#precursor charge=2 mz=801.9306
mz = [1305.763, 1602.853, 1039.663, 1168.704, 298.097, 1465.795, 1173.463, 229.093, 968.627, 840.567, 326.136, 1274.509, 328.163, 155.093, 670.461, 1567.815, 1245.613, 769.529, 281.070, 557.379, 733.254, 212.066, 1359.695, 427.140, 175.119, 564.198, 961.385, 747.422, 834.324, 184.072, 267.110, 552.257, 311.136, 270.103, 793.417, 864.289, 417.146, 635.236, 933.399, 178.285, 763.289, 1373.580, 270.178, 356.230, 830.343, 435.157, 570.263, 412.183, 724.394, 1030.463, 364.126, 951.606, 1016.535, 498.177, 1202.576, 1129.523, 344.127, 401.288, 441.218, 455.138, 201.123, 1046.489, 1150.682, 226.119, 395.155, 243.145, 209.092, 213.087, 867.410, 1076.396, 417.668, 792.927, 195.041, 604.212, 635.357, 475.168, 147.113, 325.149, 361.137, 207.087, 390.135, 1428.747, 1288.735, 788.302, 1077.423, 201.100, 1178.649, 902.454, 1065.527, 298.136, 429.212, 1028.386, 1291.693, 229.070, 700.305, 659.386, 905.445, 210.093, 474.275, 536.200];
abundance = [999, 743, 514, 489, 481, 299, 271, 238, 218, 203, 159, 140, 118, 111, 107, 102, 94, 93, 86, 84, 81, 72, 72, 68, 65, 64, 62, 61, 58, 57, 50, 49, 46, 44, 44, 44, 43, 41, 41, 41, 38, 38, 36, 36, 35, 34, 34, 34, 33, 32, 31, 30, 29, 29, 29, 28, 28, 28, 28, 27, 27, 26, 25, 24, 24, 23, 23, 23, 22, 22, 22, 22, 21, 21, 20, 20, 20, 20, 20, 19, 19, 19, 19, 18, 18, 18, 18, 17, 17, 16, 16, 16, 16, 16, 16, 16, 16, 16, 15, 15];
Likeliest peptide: HC(+57.02)HEAQAVLGVLLR (near certain)
Mods: carbamidomethylation on C2; Formula: C69H115N23O19S; Calculated mass: 1601.8460 Da; Error: +0.4 ppm; Intensity explained: 64%; Protein's organism: Mus musculus; Precursor neutral mass: 1601.847 Da; Order not fixed by the main ion series: none
Identified fragments: 1305.763 y12 | 1602.853 parent | 1039.663 y10 | 1168.704 y11 | 298.097 b2 | 1465.795 y13 | 968.627 y9 | 840.567 y8 | 670.461 y6 | 769.529 y7 | 557.379 y5 | 427.140 internal C(+57.02)HE | 175.119 y1 | 564.198 b4 | 834.324 b7 | 267.110 internal HE | 552.257 b10++ | 270.103 a2 | 793.417 parent-NH3++ | 417.146 b3-H2O | 635.236 b5 | 933.399 b8 | 763.289 b6 | 435.157 b3 | 724.394 y13-H2O++ | 951.606 y9-NH3 | 498.177 internal C(+57.02)HEA | 1202.576 b11 | 401.288 y3 | 1046.489 b9 | 417.668 b7++ | 792.927 parent-H2O++ | 1428.747 b13 | 1288.735 y12-NH3 | 536.200 a4

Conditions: Biological source: Mus musculus. Conditions of this sample: strain: EGFP-SSC cell line; material: spermatogonial stem cell lysate; treatment: H3K9me2 peptide bait; time: 48 h differentiation co-culture; extract: biotin-streptavidin peptide pull-down, on-bead digest. Enzyme: trypsin. The measurements were made on Orbitrap Fusion Lumos. Multiply charged fragments may be listed at their singly charged m/z, since the data were charge-deconvoluted.